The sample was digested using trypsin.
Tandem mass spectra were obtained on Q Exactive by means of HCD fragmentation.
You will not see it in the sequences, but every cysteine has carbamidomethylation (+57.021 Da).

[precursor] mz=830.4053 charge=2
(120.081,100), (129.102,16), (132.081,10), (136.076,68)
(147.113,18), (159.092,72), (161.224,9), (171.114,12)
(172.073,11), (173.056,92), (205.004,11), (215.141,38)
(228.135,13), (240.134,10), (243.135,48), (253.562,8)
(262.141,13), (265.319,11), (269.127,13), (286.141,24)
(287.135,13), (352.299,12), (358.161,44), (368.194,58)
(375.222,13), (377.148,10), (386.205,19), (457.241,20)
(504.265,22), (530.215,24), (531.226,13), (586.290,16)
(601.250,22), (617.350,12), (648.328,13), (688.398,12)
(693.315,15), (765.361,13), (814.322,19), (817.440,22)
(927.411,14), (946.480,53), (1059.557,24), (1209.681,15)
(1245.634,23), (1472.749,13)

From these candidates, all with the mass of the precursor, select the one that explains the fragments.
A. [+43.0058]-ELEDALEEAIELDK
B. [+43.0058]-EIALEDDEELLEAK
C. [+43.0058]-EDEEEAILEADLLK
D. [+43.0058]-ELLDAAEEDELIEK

(A)

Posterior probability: 90%
Peak labels: 129.102 is y1-H2O | 147.113 is y1 | 173.056 is b1 | 262.141 is y2 | 286.141 is b2 | 358.161 is int. LED | 375.222 is y3 | 504.265 is y4 | 530.215 is b4 | 601.250 is b5 | 617.350 is y5 | 688.398 is y6 | 817.440 is y7 | 946.480 is y8 | 1059.557 is y9 | 1245.634 is y11